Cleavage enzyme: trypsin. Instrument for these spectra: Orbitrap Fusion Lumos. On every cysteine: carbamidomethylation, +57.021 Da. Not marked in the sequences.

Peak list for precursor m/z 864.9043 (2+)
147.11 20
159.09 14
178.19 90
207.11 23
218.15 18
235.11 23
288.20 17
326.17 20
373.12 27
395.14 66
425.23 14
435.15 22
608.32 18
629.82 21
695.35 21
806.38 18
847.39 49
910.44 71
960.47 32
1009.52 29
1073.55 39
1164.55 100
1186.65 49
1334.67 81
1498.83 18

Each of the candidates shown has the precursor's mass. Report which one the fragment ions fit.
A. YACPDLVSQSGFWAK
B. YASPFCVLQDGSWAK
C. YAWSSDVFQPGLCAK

Answer: A
Matched b and y ions by option: 9 for A, 3 for B and 3 for C.

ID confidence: high
Interpreted peaks:
1334.67,y12+
910.44,y8+
395.14,b3+
1009.52,y9+
373.12,CPD internal
207.11,a2+
235.11,b2+
695.35,y6+
326.17,PDL internal
147.11,y1+
806.38,y7-NH3+
608.32,y5+
218.15,y2+
159.09,imm(W)